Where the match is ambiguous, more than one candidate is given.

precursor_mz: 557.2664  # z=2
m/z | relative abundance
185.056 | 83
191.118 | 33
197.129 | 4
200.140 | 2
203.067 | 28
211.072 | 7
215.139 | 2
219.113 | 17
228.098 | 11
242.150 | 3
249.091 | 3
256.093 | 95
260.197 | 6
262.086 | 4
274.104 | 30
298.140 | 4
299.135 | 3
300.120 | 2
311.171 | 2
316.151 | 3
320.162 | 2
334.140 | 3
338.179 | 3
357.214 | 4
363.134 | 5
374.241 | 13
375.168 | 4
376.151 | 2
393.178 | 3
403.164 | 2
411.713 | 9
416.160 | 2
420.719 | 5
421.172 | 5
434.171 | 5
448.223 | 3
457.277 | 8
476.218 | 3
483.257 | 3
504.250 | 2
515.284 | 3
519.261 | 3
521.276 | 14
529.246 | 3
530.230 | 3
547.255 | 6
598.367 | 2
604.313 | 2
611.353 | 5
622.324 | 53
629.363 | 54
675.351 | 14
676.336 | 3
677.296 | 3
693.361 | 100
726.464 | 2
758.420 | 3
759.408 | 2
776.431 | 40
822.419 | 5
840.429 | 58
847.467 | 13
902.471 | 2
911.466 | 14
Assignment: DSAFATM[Oxidation]NLK 99%
Mods: oxidation on M7
Formula: C47H76N12O17S
Theoretical neutral mass: 1112.5172 Da
Share of listed intensity explained: 89%
Bond coverage: 7 of 9
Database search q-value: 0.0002
Protein's organism: Chlorobaculum tepidum
Neutral mass: 1112.518 Da
Fragment annotation:
m/z 260.20: y2
m/z 374.24: y3
m/z 521.28: y4
m/z 622.32: y5
m/z 693.36: y6
m/z 840.43: y7
m/z 420.72: y7++
m/z 911.47: y8
m/z 203.07: b2
m/z 274.10: b3
m/z 421.17: b4
m/z 357.21: y3-NH3
m/z 457.28: y4-CH4SO
m/z 504.25: y4-NH3
m/z 604.31: y5-H2O
m/z 629.36: y6-CH4SO
m/z 675.35: y6-H2O
m/z 676.34: y6-NH3
m/z 338.18: y6-H2O++
m/z 776.43: y7-CH4SO
m/z 822.42: y7-H2O
m/z 411.71: y7-H2O++
m/z 847.47: y8-CH4SO
m/z 185.06: b2-H2O
m/z 256.09: b3-H2O
m/z 403.16: b4-H2O
m/z 393.18: a4
m/z 191.12: AF-CO internal
m/z 219.11: AF internal
m/z 249.09: TM[Oxidation] internal
m/z 262.09: M[Oxidation]N internal
m/z 320.16: FAT internal
m/z 363.13: TM[Oxidation]N internal
m/z 375.17: M[Oxidation]NL internal
m/z 434.17: ATM[Oxidation]N internal
m/z 476.22: TM[Oxidation]NL internal

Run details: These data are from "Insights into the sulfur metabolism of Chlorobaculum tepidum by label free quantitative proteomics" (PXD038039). The sample was prepared from Chlorobaculum tepidum TLS. The sample: material: extracellular sulfur globules; time: 40 hours post incubation. Proteolysis: trypsin. Fragment ions were generated by HCD.